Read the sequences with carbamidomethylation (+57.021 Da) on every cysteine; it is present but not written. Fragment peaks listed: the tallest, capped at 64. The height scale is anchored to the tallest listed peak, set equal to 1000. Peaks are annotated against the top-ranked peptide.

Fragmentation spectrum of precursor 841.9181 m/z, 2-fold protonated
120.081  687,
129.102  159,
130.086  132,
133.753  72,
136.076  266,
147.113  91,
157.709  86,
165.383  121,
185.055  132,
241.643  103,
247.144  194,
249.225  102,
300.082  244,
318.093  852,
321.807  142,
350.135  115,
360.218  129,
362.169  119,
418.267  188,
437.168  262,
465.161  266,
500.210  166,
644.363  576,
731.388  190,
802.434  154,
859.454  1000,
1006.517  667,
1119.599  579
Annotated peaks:
m/z 147.113: y1
m/z 418.267: y4
m/z 644.363: y6
m/z 731.388: y7
m/z 802.434: y8
m/z 859.454: y9
m/z 1006.517: y10
m/z 1119.599: y11
m/z 318.093: b3
m/z 465.161: b4
m/z 129.102: y1-H2O
m/z 130.086: y1-NH3
m/z 185.055: b2-H2O
m/z 300.082: b3-H2O
m/z 437.168: a4
m/z 247.144: int FV
m/z 350.135: int SDF
m/z 362.169: int DFV
m/z 120.081: immonium F
Top candidate: DSDFVLFGASPESALK
Probability: 99%
Modifications: none; Chemical formula: C76H115N17O26; Monoisotopic mass: 1681.8199 Da; Backbone bonds with an ion: 10 of 15; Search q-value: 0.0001; Precursor neutral mass: 1681.822 Da; Order not shown by the fragments: D1-D3, P11-E12, S13-L15

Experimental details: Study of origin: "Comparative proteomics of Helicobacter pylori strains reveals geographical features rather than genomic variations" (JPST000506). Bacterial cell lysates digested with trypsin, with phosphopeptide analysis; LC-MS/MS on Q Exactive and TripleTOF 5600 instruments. Recorded for this sample: organism: Helicobacter pylori. Proteins were proteolysed with trypsin.